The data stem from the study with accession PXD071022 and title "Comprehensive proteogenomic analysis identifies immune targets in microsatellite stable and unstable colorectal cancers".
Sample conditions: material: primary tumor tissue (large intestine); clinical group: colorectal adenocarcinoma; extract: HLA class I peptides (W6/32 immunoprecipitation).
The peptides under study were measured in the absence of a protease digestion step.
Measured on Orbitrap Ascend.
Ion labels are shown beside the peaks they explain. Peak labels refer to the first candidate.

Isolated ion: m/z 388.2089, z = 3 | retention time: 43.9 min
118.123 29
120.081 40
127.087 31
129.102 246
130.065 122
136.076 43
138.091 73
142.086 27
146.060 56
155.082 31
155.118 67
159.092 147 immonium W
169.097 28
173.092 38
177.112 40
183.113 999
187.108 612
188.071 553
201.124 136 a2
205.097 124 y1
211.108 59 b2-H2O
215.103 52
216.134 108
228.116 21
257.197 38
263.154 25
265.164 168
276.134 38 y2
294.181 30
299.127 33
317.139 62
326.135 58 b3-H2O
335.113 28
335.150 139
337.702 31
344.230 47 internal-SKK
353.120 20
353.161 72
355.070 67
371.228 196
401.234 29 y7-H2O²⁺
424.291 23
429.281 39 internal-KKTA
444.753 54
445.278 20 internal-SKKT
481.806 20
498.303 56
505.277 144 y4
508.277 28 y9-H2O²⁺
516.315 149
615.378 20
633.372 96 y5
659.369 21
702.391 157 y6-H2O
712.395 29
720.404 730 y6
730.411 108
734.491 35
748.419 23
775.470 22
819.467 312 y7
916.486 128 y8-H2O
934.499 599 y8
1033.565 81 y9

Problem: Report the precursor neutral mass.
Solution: Using (m/z − 1.00728) × 3, the mass is 1161.605 Da.

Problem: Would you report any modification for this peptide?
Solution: No modification to report.

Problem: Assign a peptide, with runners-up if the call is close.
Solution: EVDVSKKTAW - high

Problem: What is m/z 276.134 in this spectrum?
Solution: The m/z 276.134 peak is y2, meaning the last 2 residues (AW), charge 1+.

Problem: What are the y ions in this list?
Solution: y1, y2, y4, y5, y6, y7, y8 and y9.

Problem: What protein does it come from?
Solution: E3 ubiquitin-protein ligase TRIM34 (TRIM34, Q9BYJ4), residues 352 to 361 (other genes whose proteins hold it: 1).